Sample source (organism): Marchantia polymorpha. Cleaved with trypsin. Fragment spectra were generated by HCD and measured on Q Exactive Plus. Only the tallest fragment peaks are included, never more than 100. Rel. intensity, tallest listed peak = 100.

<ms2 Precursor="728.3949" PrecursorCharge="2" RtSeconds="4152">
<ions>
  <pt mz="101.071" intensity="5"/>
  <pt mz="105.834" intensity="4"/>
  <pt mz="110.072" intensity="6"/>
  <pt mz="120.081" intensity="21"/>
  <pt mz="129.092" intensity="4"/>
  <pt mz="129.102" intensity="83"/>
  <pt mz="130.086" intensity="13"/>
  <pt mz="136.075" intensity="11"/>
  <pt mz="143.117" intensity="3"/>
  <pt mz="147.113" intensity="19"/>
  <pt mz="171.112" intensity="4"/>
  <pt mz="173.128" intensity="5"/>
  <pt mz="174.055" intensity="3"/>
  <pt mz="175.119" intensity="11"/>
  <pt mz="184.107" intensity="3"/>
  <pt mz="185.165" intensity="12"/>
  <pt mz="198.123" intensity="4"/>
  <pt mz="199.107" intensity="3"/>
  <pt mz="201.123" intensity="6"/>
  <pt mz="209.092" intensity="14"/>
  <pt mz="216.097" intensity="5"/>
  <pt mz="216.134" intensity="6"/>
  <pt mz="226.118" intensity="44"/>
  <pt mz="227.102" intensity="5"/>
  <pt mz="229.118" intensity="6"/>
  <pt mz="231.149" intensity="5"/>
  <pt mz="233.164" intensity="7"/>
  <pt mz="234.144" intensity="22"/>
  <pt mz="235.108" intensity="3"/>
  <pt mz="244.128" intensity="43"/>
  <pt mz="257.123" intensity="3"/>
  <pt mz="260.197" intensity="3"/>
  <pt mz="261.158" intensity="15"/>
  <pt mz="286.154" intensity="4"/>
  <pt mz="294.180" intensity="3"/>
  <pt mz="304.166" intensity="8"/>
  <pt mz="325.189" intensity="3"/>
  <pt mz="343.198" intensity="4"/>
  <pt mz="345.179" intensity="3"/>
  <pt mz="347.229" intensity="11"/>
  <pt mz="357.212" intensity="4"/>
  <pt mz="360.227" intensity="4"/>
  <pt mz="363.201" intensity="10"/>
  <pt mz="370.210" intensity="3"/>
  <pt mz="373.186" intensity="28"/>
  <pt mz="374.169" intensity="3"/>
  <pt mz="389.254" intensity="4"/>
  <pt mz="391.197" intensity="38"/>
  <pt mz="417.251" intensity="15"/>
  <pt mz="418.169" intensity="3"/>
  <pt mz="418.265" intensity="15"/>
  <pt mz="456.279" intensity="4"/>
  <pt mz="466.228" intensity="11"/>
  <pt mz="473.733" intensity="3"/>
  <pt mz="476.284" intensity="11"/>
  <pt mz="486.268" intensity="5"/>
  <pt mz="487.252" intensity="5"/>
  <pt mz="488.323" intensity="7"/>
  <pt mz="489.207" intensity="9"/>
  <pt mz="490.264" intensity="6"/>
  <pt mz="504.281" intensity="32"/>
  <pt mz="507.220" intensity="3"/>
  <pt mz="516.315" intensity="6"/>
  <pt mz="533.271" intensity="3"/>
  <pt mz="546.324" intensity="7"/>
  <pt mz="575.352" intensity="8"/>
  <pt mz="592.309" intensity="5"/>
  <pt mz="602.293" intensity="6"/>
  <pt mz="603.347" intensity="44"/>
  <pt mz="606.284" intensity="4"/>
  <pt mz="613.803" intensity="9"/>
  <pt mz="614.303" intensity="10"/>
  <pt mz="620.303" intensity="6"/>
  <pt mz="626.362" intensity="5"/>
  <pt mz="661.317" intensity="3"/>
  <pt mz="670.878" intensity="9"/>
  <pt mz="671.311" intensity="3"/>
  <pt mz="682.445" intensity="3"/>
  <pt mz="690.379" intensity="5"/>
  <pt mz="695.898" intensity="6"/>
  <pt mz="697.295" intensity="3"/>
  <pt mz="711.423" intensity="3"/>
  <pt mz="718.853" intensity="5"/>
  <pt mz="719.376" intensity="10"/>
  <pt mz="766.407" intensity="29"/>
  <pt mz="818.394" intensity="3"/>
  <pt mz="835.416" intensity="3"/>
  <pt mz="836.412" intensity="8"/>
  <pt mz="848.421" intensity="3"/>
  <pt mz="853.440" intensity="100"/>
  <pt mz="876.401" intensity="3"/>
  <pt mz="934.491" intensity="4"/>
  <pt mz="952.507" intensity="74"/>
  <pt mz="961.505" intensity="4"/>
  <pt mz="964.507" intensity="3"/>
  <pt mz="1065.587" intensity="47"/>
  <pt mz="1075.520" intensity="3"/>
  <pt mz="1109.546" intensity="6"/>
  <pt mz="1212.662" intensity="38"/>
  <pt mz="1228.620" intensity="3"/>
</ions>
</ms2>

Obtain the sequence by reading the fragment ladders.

Taking the precursor at m/z 728.3949 with its charge of 2+, we get a neutral mass of 1454.775 Da.

In the y series, reading runs from the C-terminus and begins at water plus a proton (19.018):
y1 147.113: +128.095 = K
y2 234.144: +87.031 = S
y3 347.229: +113.085 = L/I
y4 418.265: +71.036 = A
y(n) 546.324: +128.059 = a gap that could be Q, or A + G
y(n) 766.407: +220.083 = a gap that could be G + Y
y(n) 952.507: +186.100 = a gap that could be S + V
y(n) 1065.587: +113.080 = L/I
y(n) 1212.662: +147.075 = F
Going from the last y ion to the whole peptide (MH+): 243.12 = a gap that could be D + K, or G + W, or R + S

Starting from a proton (1.007), the b series reads from the N-terminus:
b2 244.128: +243.121 = a gap that could be D + K, or G + W, or R + S
b3 391.197: +147.069 = F
b4 504.281: +113.084 = L/I
b5 603.347: +99.066 = V
b6 690.379: +87.032 = S
b7 853.440: +163.061 = Y

The complement of y 546.324 lies 57.03 from b 853.440: G

Together the steps give [243.121]FLVSYG[128.059]ALSK, with each open stretch written as its mass. L = Leu or Ile.

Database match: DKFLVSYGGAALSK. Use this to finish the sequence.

243.121 = DK (calculated 243.122)
128.059 = GA (calculated 128.059)
Its calculated mass is 1454.777 Da, and the precursor gives 1454.775.

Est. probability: 99%
Matched peaks:
- 147.113: y1
- 234.144: y2
- 347.229: y3
- 418.265: y4
- 546.324: y6
- 766.407: y8
- 952.507: y10
- 1065.587: y11
- 1212.662: y12
- 670.878: y13++
- 244.128: b2
- 391.197: b3
- 504.281: b4
- 603.347: b5
- 690.379: b6
- 853.440: b7
- 129.102: y1-H2O
- 130.086: y1-NH3
- 934.491: y10-H2O
- 226.118: b2-H2O
- 227.102: b2-NH3
- 373.186: b3-H2O
- 374.169: b3-NH3
- 486.268: b4-H2O
- 487.252: b4-NH3
- 836.412: b7-NH3
- 216.134: a2
- 363.201: a3
- 476.284: a4
- 575.352: a5
- 173.128: int. LS-CO
- 201.123: int. LS
- 233.164: int. FL-CO
- 257.123: int. GGAA
- 261.158: int. FL
- 343.198: int. AALS
- 360.227: int. FLV
- 389.254: int. KFL
- 488.323: int. KFLV
- 120.081: F immonium
- 136.075: Y immonium